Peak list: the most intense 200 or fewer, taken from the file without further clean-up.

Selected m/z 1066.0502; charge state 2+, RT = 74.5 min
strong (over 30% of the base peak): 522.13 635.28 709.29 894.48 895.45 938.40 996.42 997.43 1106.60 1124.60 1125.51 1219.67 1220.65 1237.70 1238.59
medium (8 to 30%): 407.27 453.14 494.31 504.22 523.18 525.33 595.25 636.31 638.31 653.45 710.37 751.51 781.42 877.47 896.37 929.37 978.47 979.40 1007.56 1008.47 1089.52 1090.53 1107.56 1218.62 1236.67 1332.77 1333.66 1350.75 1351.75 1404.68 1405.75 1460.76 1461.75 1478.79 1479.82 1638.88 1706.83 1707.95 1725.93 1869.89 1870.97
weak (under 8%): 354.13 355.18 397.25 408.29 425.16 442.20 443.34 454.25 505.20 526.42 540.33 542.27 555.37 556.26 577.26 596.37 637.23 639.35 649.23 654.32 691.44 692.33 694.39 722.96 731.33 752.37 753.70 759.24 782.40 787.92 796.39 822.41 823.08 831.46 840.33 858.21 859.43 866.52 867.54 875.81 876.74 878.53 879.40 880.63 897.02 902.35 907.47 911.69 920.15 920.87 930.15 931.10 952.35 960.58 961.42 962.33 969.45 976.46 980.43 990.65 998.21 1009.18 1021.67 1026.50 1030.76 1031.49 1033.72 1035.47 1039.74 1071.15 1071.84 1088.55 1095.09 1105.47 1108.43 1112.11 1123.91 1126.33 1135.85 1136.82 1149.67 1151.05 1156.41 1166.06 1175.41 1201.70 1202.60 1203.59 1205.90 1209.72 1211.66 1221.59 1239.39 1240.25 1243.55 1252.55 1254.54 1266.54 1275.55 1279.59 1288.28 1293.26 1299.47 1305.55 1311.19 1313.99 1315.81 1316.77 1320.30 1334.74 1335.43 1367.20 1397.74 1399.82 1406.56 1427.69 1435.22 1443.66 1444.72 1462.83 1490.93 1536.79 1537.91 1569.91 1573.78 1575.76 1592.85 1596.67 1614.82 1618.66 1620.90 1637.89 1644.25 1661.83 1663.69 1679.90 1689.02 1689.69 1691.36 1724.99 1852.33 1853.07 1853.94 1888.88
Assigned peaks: b3 = 354.13, y3 = 407.27, y3 isotope = 408.29, a4 = 425.16, b4 = 453.14, b4 isotope = 454.25, y4 = 494.31, b5-18 = 522.13, b5-18 isotope = 523.18, b5 = 540.33, y5-18 = 577.26, y5 = 595.25, y5 isotope = 596.37, b6-18 = 635.28, b6-18 isotope = 636.31, b6 = 653.45, b6 isotope = 654.32, y6 = 709.29, y6 isotope = 710.37, b7 = 781.42, b7 isotope = 782.40, a8 = 866.52, b8-17 = 877.47, b8 = 894.48, y7 = 895.45, y7 isotope = 896.37, y16^2+ = 938.40, y8-18 = 978.47, y8-17 = 979.40, y8-17 isotope = 980.43, y8 = 996.42, y8 isotope = 997.43, b9 = 1007.56, b9 isotope = 1008.47, y9 = 1124.60, b11-18 = 1218.62, b11 = 1236.67, y10 = 1237.70, y10 isotope = 1238.59, y11-18 = 1332.77, y11-17 = 1333.66, y11-17 isotope = 1334.74, y11 = 1350.75, b12-18 = 1404.68, b12-17 = 1405.75, b12-17 isotope = 1406.56, y12-18 = 1460.76, y12-17 = 1461.75, y12-17 isotope = 1462.83, y12 = 1478.79, b13 = 1536.79, y13-18 = 1573.78, b14-17 = 1620.90, b14 = 1637.89, y14-17 = 1661.83, b15-18 = 1706.83, b15-17 = 1707.95, b15 = 1724.99, b16-18 = 1869.89, b16-17 = 1870.97
Candidate peptides:
* [Formyl]-LDPVSLQILQTWNTSYPK | 0.90
Elemental formula: C98H151N23O30 | Monoisotopic mass: 2130.0997 Da | Mass error: -6.5 ppm | Matched intensity: 60% | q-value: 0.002 | Precursor neutral mass: 2130.086 Da | Order not fixed by the main ion series: L1-D2, Y16-K18

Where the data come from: The study covers Mus musculus and Rattus norvegicus. Recorded for this sample: method: Orbitrap Elite, nanoLC-MS/MS, CID top-10, positive; genotype: wild type; treatment: affinity purification with anti-His-tag antibody. Proteolytic enzyme: trypsin. Precursors were fragmented using CID. Fragment m/z values are accurate only to about 0.5.